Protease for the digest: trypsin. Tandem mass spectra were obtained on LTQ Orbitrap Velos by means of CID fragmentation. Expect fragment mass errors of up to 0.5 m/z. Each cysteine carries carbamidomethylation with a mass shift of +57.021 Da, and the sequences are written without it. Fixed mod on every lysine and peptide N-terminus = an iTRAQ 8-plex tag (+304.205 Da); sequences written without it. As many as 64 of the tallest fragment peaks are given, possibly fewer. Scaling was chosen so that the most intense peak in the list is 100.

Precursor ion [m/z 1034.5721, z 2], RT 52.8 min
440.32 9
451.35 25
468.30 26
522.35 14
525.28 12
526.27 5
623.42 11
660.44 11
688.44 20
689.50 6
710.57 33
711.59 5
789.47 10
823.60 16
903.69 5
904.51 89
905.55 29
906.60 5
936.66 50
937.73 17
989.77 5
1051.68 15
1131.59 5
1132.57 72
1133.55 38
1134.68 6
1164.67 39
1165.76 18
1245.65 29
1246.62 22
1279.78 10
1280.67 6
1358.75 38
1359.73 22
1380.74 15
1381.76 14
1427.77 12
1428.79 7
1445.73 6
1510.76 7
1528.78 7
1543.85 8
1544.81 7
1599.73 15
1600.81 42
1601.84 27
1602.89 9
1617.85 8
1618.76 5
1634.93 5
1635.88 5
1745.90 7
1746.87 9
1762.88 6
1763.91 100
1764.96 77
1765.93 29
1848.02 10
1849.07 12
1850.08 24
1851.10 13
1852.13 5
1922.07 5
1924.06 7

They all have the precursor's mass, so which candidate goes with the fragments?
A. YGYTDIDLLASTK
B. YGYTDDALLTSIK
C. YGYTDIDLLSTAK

C = YGYTDIDLLSTAK.

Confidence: 99%
Peak annotations:
- 451.35: y1
- 522.35: y2
- 623.42: y3
- 710.57: y4
- 823.60: y5
- 936.66: y6
- 1051.68: y7
- 1164.67: y8
- 1279.78: y9
- 1380.74: y10
- 1543.85: y11
- 1600.81: y12
- 468.30: b1
- 525.28: b2
- 688.44: b3
- 789.47: b4
- 904.51: b5
- 1132.57: b7
- 1245.65: b8
- 1358.75: b9
- 1445.73: b10
- 1617.85: b12
- 1427.77: b10-H2O
- 1528.78: b11-H2O
- 440.32: a1
- 660.44: a3
- 689.50: b3 isotope
- 711.59: y4 isotope
- 905.55: b5 isotope
- 937.73: y6 isotope
- 1133.55: b7 isotope
- 1165.76: y8 isotope
- 1246.62: b8 isotope
- 1280.67: y9 isotope
- 1359.73: b9 isotope
- 1381.76: y10 isotope
- 1544.81: y11 isotope
- 1601.84: y12 isotope
- 1618.76: b12 isotope